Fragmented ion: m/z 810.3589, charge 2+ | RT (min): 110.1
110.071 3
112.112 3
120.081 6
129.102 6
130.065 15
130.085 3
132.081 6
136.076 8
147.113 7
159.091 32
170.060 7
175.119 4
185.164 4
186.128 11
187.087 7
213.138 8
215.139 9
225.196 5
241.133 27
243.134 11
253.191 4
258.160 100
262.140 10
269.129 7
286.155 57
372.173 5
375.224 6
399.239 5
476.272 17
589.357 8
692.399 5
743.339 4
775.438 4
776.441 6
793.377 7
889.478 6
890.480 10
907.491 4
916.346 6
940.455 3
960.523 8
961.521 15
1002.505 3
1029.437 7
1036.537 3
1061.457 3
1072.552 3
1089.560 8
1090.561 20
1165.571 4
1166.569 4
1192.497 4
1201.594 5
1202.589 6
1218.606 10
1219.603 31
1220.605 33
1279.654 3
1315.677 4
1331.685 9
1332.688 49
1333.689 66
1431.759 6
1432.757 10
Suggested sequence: ALDQYLMEFNAC(+45.99)R
Match confidence: 0.90
Could also be: nothing close
Modifications: methylthio (MMTS) blocking on C12
Chemical formula: C69H106N18O21S3
Theoretical neutral mass: 1618.6942 Da
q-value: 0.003
From protein: Complement C8 alpha chain (C8a, D3ZWD6)
Neutral mass: 1618.703 Da
Order not shown by the fragments: A1-Q4, M7-C12
Fragment annotation: 120.08 imm. F; 136.08 imm. Y; 175.12 y1; 916.35 y7; 1029.44 y8; 1192.50 y9
Likely co-fragmented peptide: WVIEEANWLTLDK [z=2] - 147.11 y1; 262.14 y2; 286.16 b2; 375.22 y3; 399.24 b3; 476.27 y4; 589.36 y5; 775.44 y6; 889.48 y7; 1089.56 y9; 1218.61 y10; 1331.69 y11

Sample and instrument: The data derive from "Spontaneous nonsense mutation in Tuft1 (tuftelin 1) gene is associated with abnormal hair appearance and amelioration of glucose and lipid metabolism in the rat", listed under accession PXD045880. The sample analysed here came from Rattus norvegicus. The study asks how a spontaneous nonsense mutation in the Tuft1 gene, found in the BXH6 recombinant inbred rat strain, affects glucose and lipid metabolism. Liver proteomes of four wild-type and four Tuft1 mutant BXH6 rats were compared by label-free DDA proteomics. Conditions of this sample: strain: BXH6 recombinant inbred; material: liver; genotype: Tuft1 nonsense mutant. The digesting enzyme was trypsin. Spectra were recorded on Orbitrap Exploris 480 using HCD fragmentation.